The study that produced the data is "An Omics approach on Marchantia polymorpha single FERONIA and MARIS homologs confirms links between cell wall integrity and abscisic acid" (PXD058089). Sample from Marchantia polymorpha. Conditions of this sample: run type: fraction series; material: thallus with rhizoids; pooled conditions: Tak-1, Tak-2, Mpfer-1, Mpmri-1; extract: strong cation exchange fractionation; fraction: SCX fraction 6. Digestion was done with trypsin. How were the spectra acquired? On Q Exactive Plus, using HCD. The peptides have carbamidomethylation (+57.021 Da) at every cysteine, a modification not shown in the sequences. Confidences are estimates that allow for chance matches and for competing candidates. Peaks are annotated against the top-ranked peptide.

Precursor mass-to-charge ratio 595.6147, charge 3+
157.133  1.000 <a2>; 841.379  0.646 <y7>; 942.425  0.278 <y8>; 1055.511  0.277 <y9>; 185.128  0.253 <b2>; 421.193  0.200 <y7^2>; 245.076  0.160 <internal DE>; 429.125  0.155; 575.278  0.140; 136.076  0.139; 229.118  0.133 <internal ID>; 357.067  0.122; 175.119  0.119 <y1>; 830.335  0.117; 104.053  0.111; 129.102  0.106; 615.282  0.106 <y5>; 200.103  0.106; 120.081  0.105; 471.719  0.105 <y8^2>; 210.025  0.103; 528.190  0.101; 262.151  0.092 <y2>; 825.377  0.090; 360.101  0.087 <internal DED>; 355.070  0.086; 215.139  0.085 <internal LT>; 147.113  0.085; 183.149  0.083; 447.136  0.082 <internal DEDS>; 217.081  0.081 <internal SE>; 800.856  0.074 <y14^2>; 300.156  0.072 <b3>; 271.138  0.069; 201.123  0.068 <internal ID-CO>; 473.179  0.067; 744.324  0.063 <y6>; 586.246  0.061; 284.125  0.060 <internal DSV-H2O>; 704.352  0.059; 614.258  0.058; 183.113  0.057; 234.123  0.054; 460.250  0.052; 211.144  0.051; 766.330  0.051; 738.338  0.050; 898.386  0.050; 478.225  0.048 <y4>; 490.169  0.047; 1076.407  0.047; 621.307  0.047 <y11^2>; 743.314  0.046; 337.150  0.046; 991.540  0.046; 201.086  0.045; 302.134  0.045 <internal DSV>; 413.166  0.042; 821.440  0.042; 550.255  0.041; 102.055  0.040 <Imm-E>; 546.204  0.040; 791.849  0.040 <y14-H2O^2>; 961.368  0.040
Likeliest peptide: AIDEDSVLTPEHSESR (near certain)
Modifications: none | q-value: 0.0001 | Stretches of unproven order: A1-I2, E4-D5, S6-V7, S13-E14